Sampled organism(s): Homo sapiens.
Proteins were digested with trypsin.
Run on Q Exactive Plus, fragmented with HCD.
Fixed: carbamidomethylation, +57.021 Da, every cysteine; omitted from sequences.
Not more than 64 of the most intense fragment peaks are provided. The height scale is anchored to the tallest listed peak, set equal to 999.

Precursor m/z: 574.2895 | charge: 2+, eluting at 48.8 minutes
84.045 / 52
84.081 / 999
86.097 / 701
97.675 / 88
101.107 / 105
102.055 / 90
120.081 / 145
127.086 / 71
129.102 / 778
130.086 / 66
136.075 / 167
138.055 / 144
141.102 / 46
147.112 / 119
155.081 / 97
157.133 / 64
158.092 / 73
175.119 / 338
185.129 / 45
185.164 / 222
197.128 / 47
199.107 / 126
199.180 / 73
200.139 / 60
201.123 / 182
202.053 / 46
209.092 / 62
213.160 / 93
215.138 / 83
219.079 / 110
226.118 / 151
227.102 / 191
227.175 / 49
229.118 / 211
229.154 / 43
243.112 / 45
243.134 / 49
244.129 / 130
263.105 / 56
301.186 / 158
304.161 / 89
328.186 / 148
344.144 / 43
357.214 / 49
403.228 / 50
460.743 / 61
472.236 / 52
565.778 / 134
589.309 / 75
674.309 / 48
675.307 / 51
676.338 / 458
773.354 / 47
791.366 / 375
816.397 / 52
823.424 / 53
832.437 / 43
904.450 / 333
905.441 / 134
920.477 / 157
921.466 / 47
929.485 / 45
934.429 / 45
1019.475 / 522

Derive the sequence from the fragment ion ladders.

Converting the precursor at m/z 574.2895 (2+) to neutral mass gives 1146.564 Da.

y fragments, read from the C-terminus, starting with one water and one proton (19.018):
y1 175.119: +156.101 = R
y2 304.161: +129.042 = E
y3 403.228: +99.067 = V
y4 589.309: +186.081 = W
y5 676.338: +87.029 = S
y6 791.366: +115.028 = possibly D
y7 904.450: +113.084 = L/I
y8 1019.475: +115.025 = D
Gap from the last y ion to MH+: 128.10 = K

Beginning at a proton (1.007), read the b ions from the N-terminus:
b2 244.129: +243.122 = a gap that may be D + K, or R + S (this step gives no order)
b3 357.214: +113.085 = L/I
b4 472.236: +115.022 = possibly D

Partial sequence: KDL[115.022 Da]SWVER. L stands for leucine or isoleucine, which have the same mass.

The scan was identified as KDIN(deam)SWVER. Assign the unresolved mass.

The gap of 115.022 is N(deam), calculated 115.027.
Peptide mass: 1146.567 Da (calculated).

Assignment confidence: near certain
Peak labels: 84.081 [K-NH3 immonium] | 86.097 [L/I immonium] | 1019.475 [y(8)] | 676.338 [y(5)] | 791.366 [y(6)] | 175.119 [y(1)] | 904.450 [y(7)] | 229.118 [int(DI)] | 227.102 [b(2)-NH3] | 201.123 [int(DI-CO)] | 226.118 [b(2)-H2O] | 565.778 [precursor-NH3^2] | 244.129 [b(2)] | 101.107 [a(1)] | 102.055 [E immonium] | 304.161 [y(2)] | 589.309 [y(4)] | 158.092 [y(1)-NH3] | 472.236 [b(4)] | 84.045 [E-H2O immonium] | 403.228 [y(3)] | 357.214 [b(3)] | 773.354 [y(6)-H2O] | 344.144 [int(DIN(deam))]